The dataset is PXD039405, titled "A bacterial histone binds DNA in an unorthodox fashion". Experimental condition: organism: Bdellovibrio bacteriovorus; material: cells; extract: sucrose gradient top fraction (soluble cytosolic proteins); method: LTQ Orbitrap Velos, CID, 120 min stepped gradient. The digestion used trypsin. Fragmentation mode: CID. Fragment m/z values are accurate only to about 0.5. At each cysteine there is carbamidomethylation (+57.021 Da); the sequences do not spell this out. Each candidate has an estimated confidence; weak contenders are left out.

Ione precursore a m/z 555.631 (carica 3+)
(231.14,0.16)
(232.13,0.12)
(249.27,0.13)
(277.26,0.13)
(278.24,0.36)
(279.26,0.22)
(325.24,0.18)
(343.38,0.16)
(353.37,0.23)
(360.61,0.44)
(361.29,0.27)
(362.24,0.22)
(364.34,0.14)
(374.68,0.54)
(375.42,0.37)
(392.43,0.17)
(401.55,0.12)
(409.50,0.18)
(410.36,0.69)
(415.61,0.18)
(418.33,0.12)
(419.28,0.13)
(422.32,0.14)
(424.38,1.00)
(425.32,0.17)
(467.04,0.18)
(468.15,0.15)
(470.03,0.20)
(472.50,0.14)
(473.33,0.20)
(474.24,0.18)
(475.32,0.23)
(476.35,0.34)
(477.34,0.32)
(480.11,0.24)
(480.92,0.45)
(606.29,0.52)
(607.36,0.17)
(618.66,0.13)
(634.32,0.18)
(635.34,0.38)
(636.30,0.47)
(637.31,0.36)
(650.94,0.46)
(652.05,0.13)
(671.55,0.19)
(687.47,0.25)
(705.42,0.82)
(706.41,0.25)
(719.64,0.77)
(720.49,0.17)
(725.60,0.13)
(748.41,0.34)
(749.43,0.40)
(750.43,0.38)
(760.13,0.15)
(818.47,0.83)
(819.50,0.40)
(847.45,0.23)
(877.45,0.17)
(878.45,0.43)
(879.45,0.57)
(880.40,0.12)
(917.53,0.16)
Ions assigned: 325.24 -> b(5)^2 | 353.37 -> y(6)^2 | 362.24 -> y(3) | 374.68 -> b(6)^2 | 424.38 -> b(7)^2 | 477.34 -> y(4) | 480.92 -> b(8)^2 | 606.29 -> y(5) | 607.36 -> y(5)+i | 650.94 -> y(11)^2 | 705.42 -> y(6) | 706.41 -> y(6)+i | 719.64 -> y(12)^2 | 748.41 -> b(6) | 760.13 -> b(13)^2 | 818.47 -> y(7) | 819.50 -> y(7)+i | 847.45 -> b(7) | 917.53 -> y(8)
Top candidate: NLHHM(ox)VVIVEDSKK [99%]
Chemical formula: C72H121N21O22S | Matched intensity: 43% | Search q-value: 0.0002 | Source protein: diphosphomevalonate decarboxylase (B9G79_10745, A0A1Z3N960) | Organism: Bdellovibrio bacteriovorus | Precursor neutral mass: 1663.871 Da | Order not fixed by the main ion series: N1-L2, H4-M5, S12-K13